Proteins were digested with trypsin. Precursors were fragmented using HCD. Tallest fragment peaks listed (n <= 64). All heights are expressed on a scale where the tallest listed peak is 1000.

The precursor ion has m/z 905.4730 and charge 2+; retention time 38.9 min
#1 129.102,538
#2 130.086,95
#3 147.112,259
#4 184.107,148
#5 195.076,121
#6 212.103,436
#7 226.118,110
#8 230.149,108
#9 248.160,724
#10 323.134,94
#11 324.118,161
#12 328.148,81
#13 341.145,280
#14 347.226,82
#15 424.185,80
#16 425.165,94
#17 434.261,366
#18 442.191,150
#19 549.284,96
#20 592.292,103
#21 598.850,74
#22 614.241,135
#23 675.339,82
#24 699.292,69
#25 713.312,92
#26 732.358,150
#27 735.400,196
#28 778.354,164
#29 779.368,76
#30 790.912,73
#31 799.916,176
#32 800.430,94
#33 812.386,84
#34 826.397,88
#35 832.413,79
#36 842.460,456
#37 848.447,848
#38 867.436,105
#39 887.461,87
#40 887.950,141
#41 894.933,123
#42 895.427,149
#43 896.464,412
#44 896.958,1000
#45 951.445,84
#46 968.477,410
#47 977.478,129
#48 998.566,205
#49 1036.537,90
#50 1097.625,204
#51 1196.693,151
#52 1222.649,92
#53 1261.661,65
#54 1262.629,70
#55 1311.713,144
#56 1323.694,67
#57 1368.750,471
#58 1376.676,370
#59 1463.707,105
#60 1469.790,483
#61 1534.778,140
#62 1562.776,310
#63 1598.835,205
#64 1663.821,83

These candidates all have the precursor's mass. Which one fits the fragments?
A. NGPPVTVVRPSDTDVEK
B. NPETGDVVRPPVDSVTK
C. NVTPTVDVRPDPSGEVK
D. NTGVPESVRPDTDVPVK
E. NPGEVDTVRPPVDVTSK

Selected: B, NPETGDVVRPPVDSVTK. Compare the matched b and y ions: 5 for A, 31 for B, 4 for C, 4 for D and 17 for E.

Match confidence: confident
What each peak is:
896.958	parent-NH3++
848.447	y(16)++
248.160	y(2)
129.102	y(1)-H2O
1469.790	y(14)
1368.750	y(13)
842.460	y(8)
212.103	b(2)
896.464	parent-H2O++
968.477	b(9)
1376.676	b(13)
434.261	y(4)
1562.776	b(15)
341.145	b(3)
147.112	y(1)
998.566	y(9)
1598.835	y(15)
1097.625	y(10)
735.400	y(14)++
799.916	y(15)++
324.118	b(3)-NH3
1196.693	y(11)
442.191	b(4)
732.358	b(14)++
184.107	a(2)
1311.713	y(12)
1534.778	a(15)
614.241	b(6)
195.076	b(2)-NH3
230.149	y(2)-H2O
1463.707	b(14)
549.284	y(5)
130.086	y(1)-NH3
425.165	b(4)-NH3
323.134	b(3)-H2O
713.312	b(7)
951.445	b(9)-NH3
812.386	b(8)
1663.821	b(16)
347.226	y(3)
328.148	PET internal
424.185	b(4)-H2O
832.413	b(16)++
598.850	y(11)++
790.912	y(15)-H2O++
1261.661	b(12)